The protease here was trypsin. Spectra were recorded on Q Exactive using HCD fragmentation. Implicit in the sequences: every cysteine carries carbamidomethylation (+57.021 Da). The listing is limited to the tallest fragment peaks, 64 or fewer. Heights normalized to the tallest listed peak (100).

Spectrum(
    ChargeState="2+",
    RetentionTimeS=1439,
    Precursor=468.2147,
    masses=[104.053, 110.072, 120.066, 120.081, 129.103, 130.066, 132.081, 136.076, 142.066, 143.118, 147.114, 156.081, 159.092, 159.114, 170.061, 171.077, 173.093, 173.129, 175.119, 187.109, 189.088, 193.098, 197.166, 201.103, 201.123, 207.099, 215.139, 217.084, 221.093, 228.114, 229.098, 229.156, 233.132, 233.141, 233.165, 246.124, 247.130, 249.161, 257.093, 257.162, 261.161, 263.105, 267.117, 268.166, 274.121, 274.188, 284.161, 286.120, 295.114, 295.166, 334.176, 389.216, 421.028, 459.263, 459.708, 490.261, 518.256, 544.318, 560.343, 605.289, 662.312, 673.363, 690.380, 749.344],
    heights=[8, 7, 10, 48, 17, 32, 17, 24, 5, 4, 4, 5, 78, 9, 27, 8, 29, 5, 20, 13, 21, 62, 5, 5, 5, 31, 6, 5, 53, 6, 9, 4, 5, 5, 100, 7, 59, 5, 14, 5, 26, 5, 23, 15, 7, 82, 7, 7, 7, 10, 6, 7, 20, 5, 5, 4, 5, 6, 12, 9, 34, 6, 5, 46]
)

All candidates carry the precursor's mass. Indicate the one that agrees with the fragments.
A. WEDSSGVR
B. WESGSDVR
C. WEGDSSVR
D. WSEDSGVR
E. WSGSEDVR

Candidate E: WSGSEDVR. b and y ions matched: 3 for A, 4 for B, 3 for C, 5 for D and 8 for E.

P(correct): 0.99
Peak assignments: 159.092 immonium W, 175.119 y1, 246.124 a2, 257.162 y2-17, 274.121 b2, 274.188 y2, 389.216 y3, 518.256 y4, 605.289 y5, 662.312 y6, 749.344 y7